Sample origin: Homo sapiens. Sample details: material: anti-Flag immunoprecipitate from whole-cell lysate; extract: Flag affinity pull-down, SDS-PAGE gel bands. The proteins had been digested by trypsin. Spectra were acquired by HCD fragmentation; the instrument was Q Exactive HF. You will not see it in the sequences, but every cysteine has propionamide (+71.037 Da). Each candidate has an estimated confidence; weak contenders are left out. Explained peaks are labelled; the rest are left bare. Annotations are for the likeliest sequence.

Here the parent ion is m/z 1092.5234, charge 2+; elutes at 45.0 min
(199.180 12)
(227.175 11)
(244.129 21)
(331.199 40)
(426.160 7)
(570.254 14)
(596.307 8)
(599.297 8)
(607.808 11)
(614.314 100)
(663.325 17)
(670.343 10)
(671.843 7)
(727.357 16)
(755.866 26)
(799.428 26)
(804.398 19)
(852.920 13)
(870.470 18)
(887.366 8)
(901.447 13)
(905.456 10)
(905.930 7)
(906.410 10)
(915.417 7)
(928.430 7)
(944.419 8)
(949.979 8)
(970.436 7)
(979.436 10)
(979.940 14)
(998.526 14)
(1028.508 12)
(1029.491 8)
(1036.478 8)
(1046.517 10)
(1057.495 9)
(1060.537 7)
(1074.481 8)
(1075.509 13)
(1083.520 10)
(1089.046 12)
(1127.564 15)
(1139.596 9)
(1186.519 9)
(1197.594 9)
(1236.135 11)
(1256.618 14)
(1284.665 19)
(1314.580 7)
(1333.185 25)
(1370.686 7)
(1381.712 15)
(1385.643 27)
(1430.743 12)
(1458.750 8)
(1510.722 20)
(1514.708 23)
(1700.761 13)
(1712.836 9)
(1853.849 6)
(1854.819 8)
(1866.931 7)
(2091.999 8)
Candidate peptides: unidentified
Measured neutral mass: 2183.032 Da